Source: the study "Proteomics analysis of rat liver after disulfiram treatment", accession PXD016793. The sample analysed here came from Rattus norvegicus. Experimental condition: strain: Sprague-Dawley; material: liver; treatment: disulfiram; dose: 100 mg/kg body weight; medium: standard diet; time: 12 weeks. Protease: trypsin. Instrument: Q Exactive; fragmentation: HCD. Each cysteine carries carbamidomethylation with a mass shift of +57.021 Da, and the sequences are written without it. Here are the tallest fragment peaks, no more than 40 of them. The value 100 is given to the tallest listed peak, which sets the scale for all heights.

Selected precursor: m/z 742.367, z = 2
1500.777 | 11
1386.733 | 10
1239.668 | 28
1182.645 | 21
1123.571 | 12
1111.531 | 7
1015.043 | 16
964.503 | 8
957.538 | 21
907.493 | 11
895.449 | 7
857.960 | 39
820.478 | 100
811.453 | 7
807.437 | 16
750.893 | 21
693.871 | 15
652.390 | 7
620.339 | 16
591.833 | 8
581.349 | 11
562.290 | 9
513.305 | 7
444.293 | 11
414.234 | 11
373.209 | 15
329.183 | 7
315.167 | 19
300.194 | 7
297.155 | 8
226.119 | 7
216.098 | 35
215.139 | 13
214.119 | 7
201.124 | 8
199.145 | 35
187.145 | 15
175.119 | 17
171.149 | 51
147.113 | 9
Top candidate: FCLDHPLEVPEK (confidence 0.65)
Neutral mass: 1482.719 Da
Peaks accounted for: {"y1": 147.113, "y3": 373.209, "y7": 811.453, "b9": 1111.531}
Another precursor seems to contribute: VVTNVTLNFGPQHPAAHGVLR (3+, m/z 743.08): y1 175.119, b2 199.145, b3 300.194, b4 414.234, y4 444.293, b5 513.305, y5 581.349, y6 652.390, y8 820.478, y9 957.538, y11 1182.645, y12 1239.668, y13 1386.733, y14 1500.777